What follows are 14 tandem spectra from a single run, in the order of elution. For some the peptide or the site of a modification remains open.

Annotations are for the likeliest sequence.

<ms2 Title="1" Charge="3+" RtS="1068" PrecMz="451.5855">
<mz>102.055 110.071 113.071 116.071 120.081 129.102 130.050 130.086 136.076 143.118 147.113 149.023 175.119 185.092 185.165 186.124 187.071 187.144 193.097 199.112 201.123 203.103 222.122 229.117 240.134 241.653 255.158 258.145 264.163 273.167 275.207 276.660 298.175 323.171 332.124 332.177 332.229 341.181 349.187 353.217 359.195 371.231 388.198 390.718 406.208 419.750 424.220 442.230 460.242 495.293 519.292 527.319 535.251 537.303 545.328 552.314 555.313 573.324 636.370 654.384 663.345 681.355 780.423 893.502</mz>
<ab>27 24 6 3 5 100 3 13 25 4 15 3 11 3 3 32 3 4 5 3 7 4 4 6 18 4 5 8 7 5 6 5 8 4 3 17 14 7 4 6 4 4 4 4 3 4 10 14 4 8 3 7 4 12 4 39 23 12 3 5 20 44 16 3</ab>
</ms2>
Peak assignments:
y1 +K	147.113
y2 +K	275.207
y3 +G	332.229
y4 +Y	495.293
y5 +G	552.314
y5++	276.660
y6 +E	681.355
y6++	341.181
y7 +V	780.423
y7++	390.718
y8 +I	893.502
b2 +EK	258.145
b3 +T	359.195
b4 +T	460.242
b5 +I	573.324
y1-H2O	129.102
y1-NH3	130.086
y6-H2O	663.345
y6-H2O++	332.177
b2-H2O	240.134
b4-H2O	442.230
b5-H2O	555.313
b6-H2O	654.384
a1	102.055
a5	545.328
TT-H2O internal	185.092
GK internal	186.124
EG internal	187.071
VE-CO internal	201.123
TT internal	203.103
VE internal	229.117
YGK internal	349.187
GYGK internal	406.208
imm(Y)	136.076
Best hit: EKTTIVEGYGKK [near certain]
Elemental formula: C60H101N15O20 | Monoisotopic mass: 1351.7347 Da | Precursor mass error: -0.0 ppm | Explained intensity: 75%

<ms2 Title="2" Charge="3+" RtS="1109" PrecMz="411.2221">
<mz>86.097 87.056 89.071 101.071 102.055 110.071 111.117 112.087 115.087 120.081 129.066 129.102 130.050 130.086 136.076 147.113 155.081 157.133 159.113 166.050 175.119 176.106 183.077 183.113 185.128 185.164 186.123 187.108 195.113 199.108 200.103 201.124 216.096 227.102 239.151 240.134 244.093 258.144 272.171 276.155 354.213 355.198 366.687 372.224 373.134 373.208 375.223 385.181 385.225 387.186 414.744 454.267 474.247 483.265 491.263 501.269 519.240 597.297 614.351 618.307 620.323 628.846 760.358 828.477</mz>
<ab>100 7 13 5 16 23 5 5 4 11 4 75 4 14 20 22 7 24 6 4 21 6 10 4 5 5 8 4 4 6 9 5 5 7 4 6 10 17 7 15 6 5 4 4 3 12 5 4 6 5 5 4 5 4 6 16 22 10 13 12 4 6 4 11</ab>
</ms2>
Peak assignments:
y1 +K	147.113
y2 +E	276.155
y4 +NE	519.240
y5 +V	618.307
b4	372.224
b5 +E	501.269
b6 +L	614.351
y1-H2O	129.102
y1-NH3	130.086
y2-H2O	258.144
y3-H2O	387.186
b2-NH3	183.113
b4-H2O	354.213
b4-NH3	355.198
NEE internal	373.134
imm(L/I)	86.097
imm(N)	87.056
imm(E)	102.055
Best hit: KAATELVNEEK [near certain]
Elemental formula: C52H90N14O20 | Monoisotopic mass: 1230.6456 Da | Precursor mass error: -0.9 ppm | Explained intensity: 51% | From protein: Dissimilatory sulfite reductase B (Moth_1599, Q2RI34) | Organism: Moorella thermoacetica

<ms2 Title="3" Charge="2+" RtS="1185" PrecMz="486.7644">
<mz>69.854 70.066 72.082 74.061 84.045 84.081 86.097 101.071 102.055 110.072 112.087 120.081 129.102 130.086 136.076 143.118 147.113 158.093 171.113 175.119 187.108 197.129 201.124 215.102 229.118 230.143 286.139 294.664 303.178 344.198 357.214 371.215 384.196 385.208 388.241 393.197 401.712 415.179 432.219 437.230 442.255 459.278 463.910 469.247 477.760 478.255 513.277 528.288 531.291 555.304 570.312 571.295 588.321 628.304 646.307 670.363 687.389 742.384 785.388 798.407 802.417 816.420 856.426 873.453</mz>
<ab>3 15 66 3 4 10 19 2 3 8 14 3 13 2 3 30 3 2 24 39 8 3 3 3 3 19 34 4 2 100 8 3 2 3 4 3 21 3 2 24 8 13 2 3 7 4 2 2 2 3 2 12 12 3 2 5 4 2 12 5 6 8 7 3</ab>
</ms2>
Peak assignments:
y1 +R	175.119
y4 +QDL	531.291
y5 +R	687.389
y5++	344.198
b3 +DAV	286.139
b7	798.407
y1-NH3	158.093
y4-H2O	513.277
y5-NH3	670.363
precursor-H2O++	477.760
precursor-NH3++	478.255
AV-CO internal	143.118
AV internal	171.113
DL-CO internal	201.124
DL internal	229.118
imm(V)	72.082
imm(Q-NH3)	84.045
imm(L/I)	86.097
imm(Q)	101.071
imm(R-NH3)	112.087
Best hit: DAVRQDLR [likely]

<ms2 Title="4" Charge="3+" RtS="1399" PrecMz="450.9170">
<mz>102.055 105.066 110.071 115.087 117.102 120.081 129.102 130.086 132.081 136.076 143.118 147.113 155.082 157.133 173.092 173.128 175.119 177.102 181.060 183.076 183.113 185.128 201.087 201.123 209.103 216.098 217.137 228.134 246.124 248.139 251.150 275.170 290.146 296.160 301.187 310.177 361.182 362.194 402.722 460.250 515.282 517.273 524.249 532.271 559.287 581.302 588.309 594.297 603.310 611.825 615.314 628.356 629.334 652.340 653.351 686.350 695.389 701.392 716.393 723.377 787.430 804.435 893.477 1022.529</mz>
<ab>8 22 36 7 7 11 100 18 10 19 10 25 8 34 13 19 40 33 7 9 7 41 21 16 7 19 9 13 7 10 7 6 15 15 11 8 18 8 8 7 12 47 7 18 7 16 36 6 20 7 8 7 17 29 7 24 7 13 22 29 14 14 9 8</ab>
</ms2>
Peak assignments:
y1 +K	147.113
y4 +YRD	581.302
y5 +A	652.340
y6 +A	723.377
y6++	362.194
y8 +GL	893.477
y9 +E	1022.529
y11++ +TV	611.825
b5	515.282
y1-H2O	129.102
y1-NH3	130.086
y11-NH3++	603.310
imm(E)	102.055
imm(Y)	136.076
Best hit: KTVEGLAAYRDK [near certain]
Elemental formula: C59H99N17O19 | Monoisotopic mass: 1349.7303 Da | Precursor mass error: -0.8 ppm | Explained intensity: 29%

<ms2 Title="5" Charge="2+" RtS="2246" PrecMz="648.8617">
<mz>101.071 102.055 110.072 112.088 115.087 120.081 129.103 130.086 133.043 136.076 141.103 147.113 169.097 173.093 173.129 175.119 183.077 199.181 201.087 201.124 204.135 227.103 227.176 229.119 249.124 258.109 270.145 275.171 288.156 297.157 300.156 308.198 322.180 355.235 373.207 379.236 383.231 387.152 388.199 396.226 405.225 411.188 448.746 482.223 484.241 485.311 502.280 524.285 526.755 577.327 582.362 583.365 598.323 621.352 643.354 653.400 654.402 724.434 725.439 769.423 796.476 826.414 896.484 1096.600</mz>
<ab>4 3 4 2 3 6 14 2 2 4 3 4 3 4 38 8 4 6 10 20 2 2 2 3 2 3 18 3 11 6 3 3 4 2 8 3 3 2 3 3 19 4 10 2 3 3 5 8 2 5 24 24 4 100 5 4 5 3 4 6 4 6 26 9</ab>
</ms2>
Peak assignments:
y1 +K	147.113
y3 +PE	373.207
y8	896.484
y8++	448.746
y10 +SL	1096.600
b2 +TV	201.124
b3 +S	288.156
y1-H2O	129.103
y1-NH3	130.086
y4-NH3	484.241
b3-H2O	270.145
b4-H2O	383.231
a2	173.129
PAQ internal	297.157
PAQV internal	396.226
PAQVQ internal	524.285
imm(Q)	101.071
imm(E)	102.055
Best hit: TVSLPAQVQPEK [very likely]
Elemental formula: C57H97N15O19 | Monoisotopic mass: 1295.7085 Da | Precursor mass error: +0.3 ppm | Explained intensity: 37%

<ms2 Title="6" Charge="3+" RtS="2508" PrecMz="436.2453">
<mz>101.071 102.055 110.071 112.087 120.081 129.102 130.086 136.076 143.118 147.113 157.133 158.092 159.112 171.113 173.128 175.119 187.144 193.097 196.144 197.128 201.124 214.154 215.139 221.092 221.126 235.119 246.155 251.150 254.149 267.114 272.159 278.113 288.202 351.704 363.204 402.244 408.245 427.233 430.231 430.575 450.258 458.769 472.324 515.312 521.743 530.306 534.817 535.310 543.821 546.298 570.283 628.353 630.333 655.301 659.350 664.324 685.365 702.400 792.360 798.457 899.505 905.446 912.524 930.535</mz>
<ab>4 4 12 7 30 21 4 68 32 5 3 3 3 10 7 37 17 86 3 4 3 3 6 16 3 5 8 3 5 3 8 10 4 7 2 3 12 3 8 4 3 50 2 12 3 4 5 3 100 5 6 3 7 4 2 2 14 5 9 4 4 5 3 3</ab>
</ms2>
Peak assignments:
y1 +R	175.119
y6	702.400
y6++	351.704
y7++ +L	408.245
y8++ +T	458.769
y9++ +I	515.312
y10++ +G	543.821
b2 +GY	221.092
b3 +G	278.113
y1-NH3	158.092
y5-NH3	628.353
y7-NH3	798.457
y8-NH3	899.505
y8-NH3++	450.258
y10-H2O++	534.817
y10-NH3++	535.310
a2	193.097
GI-CO internal	143.118
GI internal	171.113
SL-CO internal	173.128
IT-CO internal	187.144
IT-H2O internal	197.128
SL internal	201.124
IT internal	215.139
GIT-H2O internal	254.149
GIT internal	272.159
imm(R-NH3)	112.087
imm(Y)	136.076
Best hit: GYGITLGNSLRR [near certain]
Elemental formula: C56H95N19O17 | Monoisotopic mass: 1305.7153 Da | Precursor mass error: -1.0 ppm | Explained intensity: 72%

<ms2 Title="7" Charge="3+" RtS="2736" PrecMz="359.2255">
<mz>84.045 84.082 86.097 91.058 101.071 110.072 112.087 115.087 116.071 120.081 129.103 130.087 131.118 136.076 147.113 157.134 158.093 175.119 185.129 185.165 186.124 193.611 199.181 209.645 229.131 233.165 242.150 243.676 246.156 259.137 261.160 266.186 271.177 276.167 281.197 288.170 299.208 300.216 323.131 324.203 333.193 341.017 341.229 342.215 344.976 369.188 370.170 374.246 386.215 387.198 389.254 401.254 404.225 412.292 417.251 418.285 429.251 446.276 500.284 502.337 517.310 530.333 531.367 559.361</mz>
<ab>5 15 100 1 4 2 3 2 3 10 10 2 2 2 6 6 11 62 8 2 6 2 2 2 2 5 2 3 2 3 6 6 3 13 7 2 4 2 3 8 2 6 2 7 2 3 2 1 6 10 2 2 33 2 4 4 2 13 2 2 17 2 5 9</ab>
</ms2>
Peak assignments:
y1 +R	175.119
y2 +T	276.167
y3 +Q	404.225
y4 +L	517.310
b2 +GK	186.124
b3 +L	299.208
b4 +F	446.276
b5 +I	559.361
y1-NH3	158.093
y2-NH3	259.137
y3-H2O	386.215
y3-NH3	387.198
y3-H2O++	193.611
y4-NH3	500.284
b3-H2O	281.197
b4-NH3	429.251
b5-H2O++	271.177
a4	418.285
a5	531.367
LF-CO internal	233.165
LQ internal	242.150
LF internal	261.160
LFI internal	374.246
KLF internal	389.254
KLFI internal	502.337
imm(Q-NH3)	84.045
imm(K-NH3)	84.082
imm(L/I)	86.097
imm(Q)	101.071
imm(R-NH3)	112.087
imm(F)	120.081
Best hit: GKLFILQTR [near certain]
Elemental formula: C50H86N14O12 | Monoisotopic mass: 1074.6550 Da | Precursor mass error: -0.3 ppm | Explained intensity: 77%

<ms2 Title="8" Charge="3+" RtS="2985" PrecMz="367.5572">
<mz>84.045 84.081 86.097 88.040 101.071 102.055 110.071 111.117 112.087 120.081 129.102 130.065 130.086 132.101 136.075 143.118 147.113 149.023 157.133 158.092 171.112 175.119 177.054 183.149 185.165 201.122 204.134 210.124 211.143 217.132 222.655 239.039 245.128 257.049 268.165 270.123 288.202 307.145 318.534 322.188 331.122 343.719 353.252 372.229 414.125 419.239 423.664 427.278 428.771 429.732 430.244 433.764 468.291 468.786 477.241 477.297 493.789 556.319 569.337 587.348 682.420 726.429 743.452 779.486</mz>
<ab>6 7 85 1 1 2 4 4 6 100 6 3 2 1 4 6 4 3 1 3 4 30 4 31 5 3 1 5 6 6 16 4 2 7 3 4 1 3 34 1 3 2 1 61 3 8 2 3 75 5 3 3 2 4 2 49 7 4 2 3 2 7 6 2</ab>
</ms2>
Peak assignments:
y1 +R	175.119
y3++ +LR	222.655
y5++ +LE	343.719
y6 +G	743.452
y6++	372.229
y7++ +I	428.771
y8++ +P	477.297
y8+++	318.534
b2 +FP	245.128
y1-NH3	158.092
y3-NH3	427.278
y4-NH3	556.319
y6-NH3	726.429
y8-H2O++	468.291
y8-NH3++	468.786
a2	217.132
IG-CO internal	143.118
IG internal	171.112
PI-CO internal	183.149
PI internal	211.143
PIG internal	268.165
imm(E-H2O)	84.045
imm(L/I)	86.097
imm(E)	102.055
imm(R-NH3)	112.087
imm(F)	120.081
Best hit: FPIGLELRR [near certain]
Elemental formula: C51H85N15O12 | Monoisotopic mass: 1099.6502 Da | Precursor mass error: -0.4 ppm | Explained intensity: 81%

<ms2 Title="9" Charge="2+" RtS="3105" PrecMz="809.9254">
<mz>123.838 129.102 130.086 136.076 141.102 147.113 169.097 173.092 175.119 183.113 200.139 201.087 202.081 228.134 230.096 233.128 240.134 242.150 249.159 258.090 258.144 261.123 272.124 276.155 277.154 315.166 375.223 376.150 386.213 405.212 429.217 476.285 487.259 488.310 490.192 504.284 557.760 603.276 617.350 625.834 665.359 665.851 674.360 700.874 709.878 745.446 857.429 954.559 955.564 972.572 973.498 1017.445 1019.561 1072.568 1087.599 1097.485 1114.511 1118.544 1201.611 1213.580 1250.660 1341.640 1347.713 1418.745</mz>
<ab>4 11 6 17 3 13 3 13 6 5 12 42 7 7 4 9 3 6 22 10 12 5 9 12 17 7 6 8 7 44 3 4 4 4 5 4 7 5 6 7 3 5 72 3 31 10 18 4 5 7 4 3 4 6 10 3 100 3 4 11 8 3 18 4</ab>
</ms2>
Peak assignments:
y1 +K	147.113
y2 +E	276.155
y3 +V	375.223
y4 +L	488.310
y5 +E	617.350
y6 +K	745.446
y8 +NI	972.572
y9 +D	1087.599
y10 +Y	1250.660
y10++	625.834
y11 +P	1347.713
y11++	674.360
y12 +A	1418.745
y12++	709.878
b2 +AE	201.087
b3 +A	272.124
y1-H2O	129.102
y1-NH3	130.086
y2-H2O	258.144
y8-H2O	954.559
y11-H2O++	665.359
y11-NH3++	665.851
y12-H2O++	700.874
b10-NH3	1114.511
b10-NH3++	557.760
a2	173.092
AP-CO internal	141.102
AP internal	169.097
NI-CO internal	200.139
NI internal	228.134
PY-CO internal	233.128
PY internal	261.123
PYD internal	376.150
PYDN internal	490.192
PYDNI internal	603.276
imm(Y)	136.076
Best hit: AEAPYDNIKELVEK [very likely]
Elemental formula: C72H115N17O25 | Monoisotopic mass: 1617.8250 Da | Precursor mass error: +6.9 ppm | Explained intensity: 69%

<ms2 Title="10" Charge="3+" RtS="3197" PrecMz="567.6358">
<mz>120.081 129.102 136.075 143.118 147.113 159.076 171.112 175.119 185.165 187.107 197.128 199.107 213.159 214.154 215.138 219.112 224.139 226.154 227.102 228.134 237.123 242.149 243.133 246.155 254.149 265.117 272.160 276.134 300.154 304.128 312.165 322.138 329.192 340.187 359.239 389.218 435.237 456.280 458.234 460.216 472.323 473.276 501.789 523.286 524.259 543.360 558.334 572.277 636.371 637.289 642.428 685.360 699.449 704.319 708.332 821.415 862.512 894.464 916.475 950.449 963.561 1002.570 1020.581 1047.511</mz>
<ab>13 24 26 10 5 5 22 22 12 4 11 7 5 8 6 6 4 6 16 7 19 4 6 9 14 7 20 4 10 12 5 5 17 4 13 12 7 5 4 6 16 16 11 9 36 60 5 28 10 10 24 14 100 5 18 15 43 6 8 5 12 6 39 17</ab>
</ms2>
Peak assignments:
y1 +K	147.113
y3 +C[Carbamidomethyl]K	435.237
y5 +SD	637.289
y6 +A	708.332
y7 +L	821.415
y8 +E	950.449
y9 +P	1047.511
y9++	524.259
b2 +QL	242.149
y1-H2O	129.102
b2-H2O	224.139
b5-H2O	523.286
b6-H2O	636.371
a2	214.154
Best hit: QLLEGLPELASDC[Carbamidomethyl]KK [near certain]
Elemental formula: C73H125N19O25S | Monoisotopic mass: 1699.8815 Da | Precursor mass error: +2.4 ppm | Explained intensity: 19%

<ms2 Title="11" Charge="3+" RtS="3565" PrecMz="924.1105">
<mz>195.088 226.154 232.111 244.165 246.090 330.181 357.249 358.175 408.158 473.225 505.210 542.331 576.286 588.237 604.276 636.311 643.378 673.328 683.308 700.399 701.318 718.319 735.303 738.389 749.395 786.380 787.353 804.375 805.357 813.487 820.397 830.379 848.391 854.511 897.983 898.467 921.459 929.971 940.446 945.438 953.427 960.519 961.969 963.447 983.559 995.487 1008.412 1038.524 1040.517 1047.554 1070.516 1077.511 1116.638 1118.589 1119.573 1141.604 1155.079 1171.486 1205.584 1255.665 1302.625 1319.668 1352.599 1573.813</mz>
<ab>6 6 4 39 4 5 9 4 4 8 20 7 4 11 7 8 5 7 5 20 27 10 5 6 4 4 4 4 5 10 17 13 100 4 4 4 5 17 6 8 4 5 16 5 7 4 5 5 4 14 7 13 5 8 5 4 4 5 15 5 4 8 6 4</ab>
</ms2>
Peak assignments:
y2 +PK	244.165
y3 +L	357.249
y5 +GQ	542.331
y6 +T	643.378
y7 +G	700.399
y8 +L	813.487
y9 +M[Oxidation]	960.519
y10 +S	1047.554
y11 +A	1118.589
y13 +NS	1319.668
y18++	961.969
b2 +HG	195.088
b5 +YTE	588.237
b6 +I	701.318
b7 +F	848.391
b8 +P	945.438
b8++	473.225
b10 +PY	1205.584
b11 +M[Oxidation]	1352.599
y2-H2O	226.154
y10-CH4SO	983.559
y13-CH4SO	1255.665
y13-NH3	1302.625
y18-CH4SO++	929.971
b6-H2O	683.308
b7-H2O	830.379
a6	673.328
a7	820.397
PPY internal	358.175
PYM[Oxidation] internal	408.158
PPYM[Oxidation] internal	505.210
PPYM[Oxidation]V internal	604.276
PPYM[Oxidation]VN internal	718.319
Best hit: HGYTEIFPPYM[Oxidation]VNSASM[Oxidation]LGTGQLPK [near certain]
Elemental formula: C124H188N30O38S2 | Monoisotopic mass: 2769.3142 Da | Precursor mass error: -1.6 ppm | Explained intensity: 75%

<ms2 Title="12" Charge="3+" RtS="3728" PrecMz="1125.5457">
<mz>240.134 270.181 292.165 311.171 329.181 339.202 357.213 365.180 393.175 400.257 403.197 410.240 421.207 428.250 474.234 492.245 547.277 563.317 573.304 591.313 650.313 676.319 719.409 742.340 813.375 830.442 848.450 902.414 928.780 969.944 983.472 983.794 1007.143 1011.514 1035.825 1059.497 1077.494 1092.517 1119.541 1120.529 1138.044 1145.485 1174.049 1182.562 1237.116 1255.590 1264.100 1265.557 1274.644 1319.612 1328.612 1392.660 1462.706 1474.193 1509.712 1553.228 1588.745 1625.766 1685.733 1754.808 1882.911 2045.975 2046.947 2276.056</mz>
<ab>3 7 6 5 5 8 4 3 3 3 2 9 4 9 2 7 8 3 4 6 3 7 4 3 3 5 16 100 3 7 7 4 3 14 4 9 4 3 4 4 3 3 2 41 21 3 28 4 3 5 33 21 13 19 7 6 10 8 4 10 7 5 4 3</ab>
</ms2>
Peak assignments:
y3 +WWR	547.277
y4 +E	676.319
y6 +PE	902.414
y13	1685.733
y15++ +PR	969.944
y17++ +SQ	1077.494
y19++ +PL	1182.562
y20++ +Y	1264.100
y21++ +E	1328.612
y22++ +K	1392.660
y23++ +Y	1474.193
y24++ +A	1509.712
y25++ +S	1553.228
y25+++	1035.825
y26++ +A	1588.745
y26+++	1059.497
y27+++ +V	1092.517
b3 +VVA	270.181
b4 +S	357.213
b5 +A	428.250
b6 +Y	591.313
b7 +K	719.409
b8 +E	848.450
b9 +Y	1011.514
b22++	1237.116
y19-NH3++	1174.049
y21-H2O++	1319.612
b4-H2O	339.202
b5-H2O	410.240
b6-H2O	573.304
b8-H2O	830.442
a5	400.257
a6	563.317
precursor-H2O+++	1119.541
YK internal	292.165
LSQ-H2O internal	311.171
LSQ internal	329.181
ASAY internal	393.175
YKE-H2O internal	403.197
YKE internal	421.207
AYKE internal	492.245
Best hit: VVASAYKEYPLSQPRPGWAEQDPEEWWR [near certain]
Elemental formula: C156H220N40O45 | Monoisotopic mass: 3373.6156 Da | Precursor mass error: -0.1 ppm | Explained intensity: 82% | From protein: Xylulose kinase (xylB, Q2RGW8) | Organism: Moorella thermoacetica

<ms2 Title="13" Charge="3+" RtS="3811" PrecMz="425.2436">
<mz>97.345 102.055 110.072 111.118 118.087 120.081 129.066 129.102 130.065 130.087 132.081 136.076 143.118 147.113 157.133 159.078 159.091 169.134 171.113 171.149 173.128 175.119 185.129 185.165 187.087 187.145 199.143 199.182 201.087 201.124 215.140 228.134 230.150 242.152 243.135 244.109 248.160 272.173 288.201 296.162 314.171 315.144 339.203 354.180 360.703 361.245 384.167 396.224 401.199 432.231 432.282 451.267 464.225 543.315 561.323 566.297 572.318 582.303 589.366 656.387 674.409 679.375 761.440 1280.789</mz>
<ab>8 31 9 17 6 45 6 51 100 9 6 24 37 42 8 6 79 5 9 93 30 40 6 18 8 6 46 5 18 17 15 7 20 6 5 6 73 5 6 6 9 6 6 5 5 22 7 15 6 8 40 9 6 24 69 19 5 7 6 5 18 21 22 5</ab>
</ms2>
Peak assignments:
y1 +K	147.113
y2 +T	248.160
y3 +L	361.245
y4 +A	432.282
y5 +E	561.323
y6 +L	674.409
y7 +S	761.440
b2 +VV	199.143
y1-H2O	129.102
y1-NH3	130.087
y2-H2O	230.150
y5-H2O	543.315
b6-H2O	582.303
a2	171.149
AG internal	129.066
VA-CO internal	143.118
AL-CO internal	157.133
VA internal	171.113
SL-CO internal	173.128
AL internal	185.129
LT-CO internal	187.145
EA internal	201.087
SL internal	201.124
LT internal	215.140
VAG internal	228.134
LE internal	243.135
GW internal	244.109
LEA-H2O internal	296.162
LEA internal	314.171
AGW internal	315.144
imm(E)	102.055
imm(W)	159.091
Best hit: VVAGWSLEALTK [near certain]
Elemental formula: C59H96N14O17 | Monoisotopic mass: 1272.7078 Da | Precursor mass error: +0.9 ppm | Explained intensity: 65%

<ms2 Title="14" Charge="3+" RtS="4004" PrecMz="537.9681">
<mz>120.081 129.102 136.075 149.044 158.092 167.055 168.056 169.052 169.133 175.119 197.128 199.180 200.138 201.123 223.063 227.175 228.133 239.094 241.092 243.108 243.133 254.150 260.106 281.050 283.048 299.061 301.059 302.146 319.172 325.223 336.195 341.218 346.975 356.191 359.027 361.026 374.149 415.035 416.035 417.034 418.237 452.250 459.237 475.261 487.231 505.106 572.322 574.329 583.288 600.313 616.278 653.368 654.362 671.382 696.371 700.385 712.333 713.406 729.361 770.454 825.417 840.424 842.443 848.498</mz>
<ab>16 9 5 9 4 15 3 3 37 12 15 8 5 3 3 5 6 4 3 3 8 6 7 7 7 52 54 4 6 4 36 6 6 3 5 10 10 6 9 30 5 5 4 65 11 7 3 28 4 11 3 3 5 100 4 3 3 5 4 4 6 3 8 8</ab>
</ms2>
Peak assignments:
y1 +R	175.119
y3 +SG	319.172
y4 +V	418.237
y5 +G	475.261
y6 +V	574.329
y7 +P	671.382
y7++	336.195
y8 +V	770.454
b2 +MQ	260.106
b3 +N	374.149
b4 +I	487.231
b5 +L	600.313
b6 +L	713.406
b7 +E	842.443
y1-NH3	158.092
y3-NH3	302.146
y7-H2O	653.368
y7-NH3	654.362
b5-NH3	583.288
b6-NH3	696.371
b7-NH3	825.417
a4	459.237
a5	572.322
VP-CO internal	169.133
VP internal	197.128
IL-CO internal	199.180
NI-CO internal	200.138
IL internal	227.175
NI internal	228.133
QN internal	243.108
LE internal	243.133
PVG internal	254.150
NIL internal	341.218
QNI internal	356.191
Best hit: MQNILLEVPVGVSGR [near certain]
Elemental formula: C70H122N20O21S | Monoisotopic mass: 1610.8814 Da | Precursor mass error: +0.7 ppm | Explained intensity: 60% | From protein: Phosphate propanoyltransferase (Moth_1181, Q2RJ94) | Organism: Moorella thermoacetica

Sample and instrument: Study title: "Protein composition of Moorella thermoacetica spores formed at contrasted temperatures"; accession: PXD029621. This one is from Moorella thermoacetica ATCC 39073. The study asks how sporulation temperature affects the structure and protein composition of Moorella thermoacetica spores. Spores were produced at the optimal (55 °C) or low-limit (45 °C) temperature, and total spore protein extracts were compared by label-free shotgun proteomics on three biological replicates per temperature. Experimental condition: strain: ATCC 39073; material: spores; treatment: sporulation at 55 °C; medium: meat liver agar; extract: total spore protein extract. The proteins were cleaved with trypsin. Instrument: Exactive Plus (fragmentation by HCD).